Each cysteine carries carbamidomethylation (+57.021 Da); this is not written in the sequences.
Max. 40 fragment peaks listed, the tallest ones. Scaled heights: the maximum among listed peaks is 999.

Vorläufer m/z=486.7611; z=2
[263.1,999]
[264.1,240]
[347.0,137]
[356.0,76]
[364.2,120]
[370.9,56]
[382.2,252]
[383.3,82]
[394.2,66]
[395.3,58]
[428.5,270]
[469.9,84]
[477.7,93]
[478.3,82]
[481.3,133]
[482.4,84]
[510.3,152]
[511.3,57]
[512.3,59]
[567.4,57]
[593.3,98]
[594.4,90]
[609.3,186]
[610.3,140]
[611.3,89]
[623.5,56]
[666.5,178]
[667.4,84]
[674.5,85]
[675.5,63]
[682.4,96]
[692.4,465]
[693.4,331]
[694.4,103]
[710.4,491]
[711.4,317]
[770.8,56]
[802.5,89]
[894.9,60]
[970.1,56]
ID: VPQGVQTPF (0.99)
Modified residues: none; Molecular formula: C45H69N11O13; Calculated monoisotopic mass: 971.5076 Da; Precursor error: +0.0 ppm; Matched intensity: 45%; Cleavages seen: 4 of 8; Organism: Homo sapiens; Measured neutral mass: 971.508 Da
What each peak is:
y2	263.1
y3	364.2
b4	382.2
b5	481.3
b6	609.3
b7	710.4
b7-18	692.4
prec-18^2+	477.7
b4 iso1	383.3

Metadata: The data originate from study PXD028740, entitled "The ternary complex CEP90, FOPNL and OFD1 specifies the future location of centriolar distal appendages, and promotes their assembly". Source organism: Homo sapiens. Sample conditions: strain: HEK293 Flp-In T-REx; material: centrosome-nucleus complexes; extract: streptavidin pull-down (BioID). Protease: trypsin. Instrument: Orbitrap Fusion, CID. MS2 resolution: low (0.5 m/z tolerance).